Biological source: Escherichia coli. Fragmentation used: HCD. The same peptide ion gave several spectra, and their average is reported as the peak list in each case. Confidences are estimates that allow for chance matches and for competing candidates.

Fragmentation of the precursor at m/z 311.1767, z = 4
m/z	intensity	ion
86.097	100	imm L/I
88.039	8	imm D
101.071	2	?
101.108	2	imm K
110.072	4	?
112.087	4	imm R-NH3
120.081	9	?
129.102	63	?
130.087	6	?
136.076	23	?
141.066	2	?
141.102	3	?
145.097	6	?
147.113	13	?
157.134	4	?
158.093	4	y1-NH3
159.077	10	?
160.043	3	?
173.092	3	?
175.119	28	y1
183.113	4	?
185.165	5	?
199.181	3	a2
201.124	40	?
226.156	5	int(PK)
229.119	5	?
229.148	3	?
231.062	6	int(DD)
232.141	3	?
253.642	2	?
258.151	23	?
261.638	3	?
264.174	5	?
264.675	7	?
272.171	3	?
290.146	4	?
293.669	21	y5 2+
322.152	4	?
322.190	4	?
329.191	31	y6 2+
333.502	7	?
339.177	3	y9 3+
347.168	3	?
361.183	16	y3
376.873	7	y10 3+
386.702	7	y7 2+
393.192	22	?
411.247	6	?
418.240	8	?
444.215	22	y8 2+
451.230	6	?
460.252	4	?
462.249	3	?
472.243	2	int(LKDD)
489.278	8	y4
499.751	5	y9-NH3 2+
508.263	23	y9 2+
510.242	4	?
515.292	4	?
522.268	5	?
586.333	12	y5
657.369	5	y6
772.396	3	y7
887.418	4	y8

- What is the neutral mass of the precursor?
  1240.678 Da, the result of (m/z minus 1.00728) times 4.

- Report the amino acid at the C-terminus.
  The residue is arginine (R).

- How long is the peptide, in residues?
  11 residues in total.

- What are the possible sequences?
  LLKDDAPKGER
Posterior probability: 99%
Other possibilities: none close

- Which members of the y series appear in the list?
  y1, y3, y4, y5, y6, y7, y8, y9 and y10.

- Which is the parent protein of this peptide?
  L-cystine transporter TcyP (tcyP, P77529), residues 204 to 214.